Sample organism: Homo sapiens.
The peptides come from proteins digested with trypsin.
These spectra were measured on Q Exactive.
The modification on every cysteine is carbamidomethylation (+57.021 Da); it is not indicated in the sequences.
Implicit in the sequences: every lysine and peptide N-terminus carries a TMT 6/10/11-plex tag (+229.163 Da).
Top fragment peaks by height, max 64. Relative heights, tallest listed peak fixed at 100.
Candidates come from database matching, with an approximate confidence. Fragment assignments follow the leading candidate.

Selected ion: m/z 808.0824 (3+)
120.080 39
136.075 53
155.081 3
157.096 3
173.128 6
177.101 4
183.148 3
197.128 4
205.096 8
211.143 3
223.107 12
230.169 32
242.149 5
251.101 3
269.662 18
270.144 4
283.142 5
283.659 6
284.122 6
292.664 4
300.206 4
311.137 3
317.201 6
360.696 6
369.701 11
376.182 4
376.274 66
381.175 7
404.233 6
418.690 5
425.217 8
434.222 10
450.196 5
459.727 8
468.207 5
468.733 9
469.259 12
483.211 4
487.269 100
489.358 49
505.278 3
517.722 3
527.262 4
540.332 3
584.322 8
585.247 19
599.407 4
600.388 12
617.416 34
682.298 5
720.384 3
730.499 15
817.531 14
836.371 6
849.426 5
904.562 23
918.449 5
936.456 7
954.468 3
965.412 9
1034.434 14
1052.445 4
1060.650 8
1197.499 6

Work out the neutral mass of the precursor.
It is 2421.225 Da, since (m/z − 1.00728) × 3 gives that value.

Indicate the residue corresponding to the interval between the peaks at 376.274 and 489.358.
The peaks are 113.084 apart, matching leucine or isoleucine (L/I) with residue mass 113.084.

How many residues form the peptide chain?
Residue count: 18.

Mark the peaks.
  376.274 y1 +K
  489.358 y2 +L
  617.416 y3 +Q
  730.499 y4 +L
  817.531 y5 +S
  904.562 y6 +S
  1060.650 y8 +GV
  317.201 b1 +S
  404.233 b2 +S
  585.247 b3 +T(+79.97)
  682.298 b4 +P
  836.371 b6 +PG
  965.412 b7 +E
  1052.445 b8 +S
  599.407 y3-H2O
  600.388 y3-NH3
  487.269 b3-H3PO4
  584.322 b4-H3PO4
  954.468 b8-H3PO4
  1034.434 b8-H2O
  1197.499 b9-H2O
  155.081 int. PG
  157.096 int. GV
  177.101 int. FG-CO
  205.096 int. FG
  223.107 int. SY-CO
  242.149 int. LQ
  251.101 int. SY
  283.142 int. YF-CO
  284.122 int. PGE
  311.137 int. YF
  381.175 int. PPGE
  468.207 int. PPGES
  120.080 imm F
  136.075 imm Y
  230.169 intact tag

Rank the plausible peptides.
SST(+79.97)PPGESYFGVSSLQLK, probability 0.95

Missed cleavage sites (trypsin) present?
None were missed.

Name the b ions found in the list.
b1, b2, b3, b4, b6, b7 and b8.

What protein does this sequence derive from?
Serine/arginine repetitive matrix protein 2 (SRRM2, Q9UQ35), residues 1041 to 1058.